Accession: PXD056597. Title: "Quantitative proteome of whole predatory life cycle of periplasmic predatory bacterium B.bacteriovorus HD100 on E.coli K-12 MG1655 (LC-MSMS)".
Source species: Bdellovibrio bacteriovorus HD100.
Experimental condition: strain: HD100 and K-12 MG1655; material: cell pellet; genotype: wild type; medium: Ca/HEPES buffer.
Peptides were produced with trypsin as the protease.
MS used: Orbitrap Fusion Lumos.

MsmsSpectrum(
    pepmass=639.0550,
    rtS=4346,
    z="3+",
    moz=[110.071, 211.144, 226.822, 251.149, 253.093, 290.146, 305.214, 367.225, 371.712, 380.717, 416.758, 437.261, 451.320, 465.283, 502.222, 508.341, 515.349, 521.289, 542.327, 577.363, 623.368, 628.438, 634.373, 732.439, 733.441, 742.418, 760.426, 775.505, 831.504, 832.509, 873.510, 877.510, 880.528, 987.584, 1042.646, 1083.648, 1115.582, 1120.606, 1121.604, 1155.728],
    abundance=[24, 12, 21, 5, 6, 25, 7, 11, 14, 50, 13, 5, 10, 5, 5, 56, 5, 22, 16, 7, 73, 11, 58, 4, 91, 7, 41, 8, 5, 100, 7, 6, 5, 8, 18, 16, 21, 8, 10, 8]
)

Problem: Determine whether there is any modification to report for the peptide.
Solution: Yes: a TMTpro tag on the N-terminus and a TMTpro tag on K12.

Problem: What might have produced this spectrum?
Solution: [TMTpro]-SEIVIPVIHDGK[TMTpro] [almost certain, 99%]

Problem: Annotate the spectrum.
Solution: b(4) at 733.441, y(3) at 623.368, b(3) at 634.373, y(2) at 508.341, y(4)^2+ at 380.717, y(4) at 760.426, immonium H at 110.071, b(2) at 521.289, b(7) at 1042.646, y(4)-18^2+ at 371.712, int. IP at 211.144, y(1) at 451.320, b(8) at 1155.728, intact tag at 305.214, y(4)-18 at 742.418, y(5) at 873.510, int. HD at 253.093, y(5)^2+ at 437.261, int. IH at 251.149

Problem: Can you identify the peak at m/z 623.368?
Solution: The peak at m/z 623.368 is assigned to y(3), which represents the last 3 residues (DGK), charge 1+.